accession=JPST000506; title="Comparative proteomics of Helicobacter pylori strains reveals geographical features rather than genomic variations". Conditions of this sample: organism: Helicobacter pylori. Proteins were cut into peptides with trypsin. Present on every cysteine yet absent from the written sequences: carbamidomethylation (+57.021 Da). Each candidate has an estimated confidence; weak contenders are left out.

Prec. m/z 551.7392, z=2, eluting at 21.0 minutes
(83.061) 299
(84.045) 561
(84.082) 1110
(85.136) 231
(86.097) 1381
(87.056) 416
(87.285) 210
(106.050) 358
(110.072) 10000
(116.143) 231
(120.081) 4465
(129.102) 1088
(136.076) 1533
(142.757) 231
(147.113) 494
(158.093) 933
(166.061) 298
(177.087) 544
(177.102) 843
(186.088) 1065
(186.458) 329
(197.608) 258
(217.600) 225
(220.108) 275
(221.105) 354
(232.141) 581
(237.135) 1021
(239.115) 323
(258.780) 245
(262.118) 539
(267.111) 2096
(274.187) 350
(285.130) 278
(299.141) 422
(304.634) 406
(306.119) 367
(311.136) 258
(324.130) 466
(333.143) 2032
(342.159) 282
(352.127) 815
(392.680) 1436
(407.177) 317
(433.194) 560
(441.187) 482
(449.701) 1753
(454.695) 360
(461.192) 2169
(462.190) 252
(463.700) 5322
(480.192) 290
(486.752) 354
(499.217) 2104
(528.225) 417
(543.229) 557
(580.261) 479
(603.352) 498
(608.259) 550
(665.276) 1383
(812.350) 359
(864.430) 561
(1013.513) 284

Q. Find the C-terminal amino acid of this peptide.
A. Serine, symbol S.

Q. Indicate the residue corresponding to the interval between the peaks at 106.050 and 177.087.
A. The peaks are 71.037 apart, matching alanine (A) with residue mass 71.037.

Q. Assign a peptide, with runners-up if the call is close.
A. HEGHFGFNAS
Probability correct: 99%

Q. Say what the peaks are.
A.
106.050	y(1)
177.087	y(2)
267.111	b(2)
324.130	b(3)
461.192	b(4)
608.259	b(5)
304.634	b(5)^2
665.276	b(6)
333.143	b(6)^2
812.350	b(7)
463.700	b(8)^2
499.217	b(9)^2
306.119	b(3)-18
454.695	b(8)-18^2
239.115	a(2)
433.194	a(4)
580.261	a(5)
543.229	precursor-17^2
158.093	int NA-28
186.088	int NA
262.118	int FN
342.159	int GHF
84.045	E-18 immonium
87.056	N immonium
110.072	H immonium
120.081	F immonium

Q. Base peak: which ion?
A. The peak at m/z 110.072 comes from H immonium, that is, the immonium ion of histidine.

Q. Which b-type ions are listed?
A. b2, b3, b4, b5, b6, b7, b8 and b9.